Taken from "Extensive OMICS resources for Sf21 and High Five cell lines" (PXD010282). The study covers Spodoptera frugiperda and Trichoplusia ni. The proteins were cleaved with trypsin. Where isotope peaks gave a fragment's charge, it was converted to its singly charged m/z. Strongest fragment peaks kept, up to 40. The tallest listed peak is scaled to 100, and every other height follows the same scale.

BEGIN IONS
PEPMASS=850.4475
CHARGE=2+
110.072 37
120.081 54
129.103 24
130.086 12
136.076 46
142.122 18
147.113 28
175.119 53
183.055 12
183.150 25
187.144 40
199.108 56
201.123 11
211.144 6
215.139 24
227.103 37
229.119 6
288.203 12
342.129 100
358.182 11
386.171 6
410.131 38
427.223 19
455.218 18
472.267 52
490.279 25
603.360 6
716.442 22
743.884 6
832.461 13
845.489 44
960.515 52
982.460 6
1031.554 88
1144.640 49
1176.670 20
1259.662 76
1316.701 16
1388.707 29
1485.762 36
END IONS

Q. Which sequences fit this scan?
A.
#1 ITPEDLADELLW[+15.9949]LR (fairly confident, 90%)

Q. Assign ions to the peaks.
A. internal PED = 342.129, y8 = 1031.554, y10 = 1259.662, internal TP = 199.108, y1 = 175.119, y3-H2O = 472.267, y7 = 960.515, y9 = 1144.640, y6 = 845.489, a2 = 187.144, internal PE = 227.103, y12 = 1485.762, y11 = 1388.707, y3 = 490.279, b2 = 215.139, y5 = 716.442, y2 = 288.203, internal DL-CO = 201.123, internal DL = 229.119, y4 = 603.360

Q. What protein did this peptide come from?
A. Unconventional myosin-IXa isoform X1 (LOC118274396, A0A9R0DC63, Spodoptera frugiperda), residues 1171 to 1184; the same sequence is also encoded elsewhere (other genes: 1).

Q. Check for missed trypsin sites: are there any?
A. Zero missed sites.